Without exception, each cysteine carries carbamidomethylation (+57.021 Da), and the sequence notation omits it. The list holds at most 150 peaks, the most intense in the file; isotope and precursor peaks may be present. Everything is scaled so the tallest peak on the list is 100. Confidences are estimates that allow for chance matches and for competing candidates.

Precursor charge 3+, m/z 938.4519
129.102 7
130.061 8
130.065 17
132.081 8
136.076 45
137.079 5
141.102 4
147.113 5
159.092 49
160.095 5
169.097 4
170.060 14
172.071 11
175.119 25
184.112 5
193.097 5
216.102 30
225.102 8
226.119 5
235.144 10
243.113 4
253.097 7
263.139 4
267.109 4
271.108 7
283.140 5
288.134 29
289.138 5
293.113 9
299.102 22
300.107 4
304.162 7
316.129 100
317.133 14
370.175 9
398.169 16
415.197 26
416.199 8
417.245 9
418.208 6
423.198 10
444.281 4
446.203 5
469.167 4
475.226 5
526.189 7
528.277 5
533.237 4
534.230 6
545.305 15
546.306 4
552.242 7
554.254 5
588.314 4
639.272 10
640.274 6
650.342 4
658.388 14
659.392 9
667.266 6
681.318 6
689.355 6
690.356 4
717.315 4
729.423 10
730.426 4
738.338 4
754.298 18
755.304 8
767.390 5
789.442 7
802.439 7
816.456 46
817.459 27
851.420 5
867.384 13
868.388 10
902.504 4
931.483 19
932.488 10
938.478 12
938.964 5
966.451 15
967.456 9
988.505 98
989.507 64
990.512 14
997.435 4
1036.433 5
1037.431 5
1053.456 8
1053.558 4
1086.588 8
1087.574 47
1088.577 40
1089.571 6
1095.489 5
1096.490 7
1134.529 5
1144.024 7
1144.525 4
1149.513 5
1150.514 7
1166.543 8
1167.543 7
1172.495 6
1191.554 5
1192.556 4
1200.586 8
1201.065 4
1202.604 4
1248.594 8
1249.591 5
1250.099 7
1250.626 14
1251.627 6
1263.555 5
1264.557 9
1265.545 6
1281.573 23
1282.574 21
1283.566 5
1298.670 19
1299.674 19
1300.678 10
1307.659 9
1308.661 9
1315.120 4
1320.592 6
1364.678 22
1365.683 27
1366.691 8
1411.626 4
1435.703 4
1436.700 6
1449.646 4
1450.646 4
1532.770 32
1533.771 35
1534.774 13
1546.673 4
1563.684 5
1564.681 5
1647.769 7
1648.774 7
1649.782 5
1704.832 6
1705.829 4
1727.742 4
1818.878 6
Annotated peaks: immonium Y 136.076, immonium Y isotope 137.079, int(PA-CO) 141.102, immonium W 159.092, immonium W isotope 160.095, int(PA) 169.097, y1 175.119, int(PAG) 226.119, int(YV-CO) 235.144, int(YV) 263.139, int(EH) 267.109, int(PAGG) 283.140, a2 288.134, a2 isotope 289.138, y2 304.162, b2 316.129, b2 isotope 317.133, b3 415.197, b3 isotope 416.199, y3 417.245, int(HGID) 423.198, int(PAGGY) 446.203, int(SDEH) 469.167, b4 528.277, y4 545.305, y4 isotope 546.306, y5 658.388, y5 isotope 659.392, y6 729.423, y6 isotope 730.426, y7 816.456, y7 isotope 817.459, y8 931.483, y8 isotope 932.488, y9 988.505, y9 isotope 989.507, y9 2nd isotope 990.512, b9 1053.456, y10 1087.574, y10 isotope 1088.577, y10 2nd isotope 1089.571, y22-H2O++ 1134.529, b10 1166.543, b10 isotope 1167.543, y23-NH3++ 1191.554, y11 1250.626, y11 isotope 1251.627, b11-H2O 1263.555, b11 1281.573, b11 isotope 1282.574, y12 1307.659, y12 isotope 1308.661, y13 1364.678, y13 isotope 1365.683, y13 2nd isotope 1366.691, y14 1435.703, y14 isotope 1436.700, y15 1532.770, y15 isotope 1533.771, y15 2nd isotope 1534.774
Plausible peptides: {"WEVISDEHGIDPAGGYVGDSALQLER": 0.99}
Formula: C123H185N33O43
Error: +1.2 ppm
Share of listed intensity explained: 62%
Bonds covered: 20 of 25
Organism: Homo sapiens
Residues the ladder does not order: W1-E2, S5-G9

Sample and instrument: This one is from Homo sapiens. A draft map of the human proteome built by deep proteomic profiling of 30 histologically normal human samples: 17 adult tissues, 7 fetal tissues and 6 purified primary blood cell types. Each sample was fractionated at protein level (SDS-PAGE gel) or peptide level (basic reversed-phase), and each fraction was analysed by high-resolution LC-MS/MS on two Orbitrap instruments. The sample: clinical group: histologically normal; time: adult; material: gallbladder; extract: basic reversed-phase peptide fractionation; method: basic reversed-phase fractionation, LTQ Orbitrap Elite; fraction: 08. Fragmentation type: HCD.